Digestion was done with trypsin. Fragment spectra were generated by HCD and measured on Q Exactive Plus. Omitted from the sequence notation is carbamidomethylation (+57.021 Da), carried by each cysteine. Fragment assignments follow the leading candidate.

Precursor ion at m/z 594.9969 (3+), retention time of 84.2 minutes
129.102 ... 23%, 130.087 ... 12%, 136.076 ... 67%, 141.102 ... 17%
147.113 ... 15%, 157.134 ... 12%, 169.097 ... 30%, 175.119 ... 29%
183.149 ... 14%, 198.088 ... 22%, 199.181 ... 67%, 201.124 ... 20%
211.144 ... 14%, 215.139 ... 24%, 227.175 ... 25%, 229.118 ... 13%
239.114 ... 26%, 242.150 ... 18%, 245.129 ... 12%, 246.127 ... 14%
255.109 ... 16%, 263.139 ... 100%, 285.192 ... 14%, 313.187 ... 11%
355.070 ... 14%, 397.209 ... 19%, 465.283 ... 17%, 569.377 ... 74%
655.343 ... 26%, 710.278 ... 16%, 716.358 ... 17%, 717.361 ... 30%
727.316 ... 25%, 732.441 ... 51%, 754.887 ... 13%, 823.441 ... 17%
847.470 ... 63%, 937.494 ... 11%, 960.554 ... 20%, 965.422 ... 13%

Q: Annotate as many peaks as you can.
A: 175.119 y1 +R | 569.377 y5 | 285.192 y5^2 | 732.441 y6 +Y | 847.470 y7 +D | 960.554 y8 +I | 242.150 b2 +LQ | 313.187 b3 +A | 655.343 b7 | 397.209 int(PAID) | 136.076 Imm-Y

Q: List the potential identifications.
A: LQAAAAEPAIDYPALLR, probability 99%

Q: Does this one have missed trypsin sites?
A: There are none.

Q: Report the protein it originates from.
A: Ankyrin repeat protein 3 (GL50803_0093294, A0A644F8Z4, Giardia intestinalis), residues 568 to 584.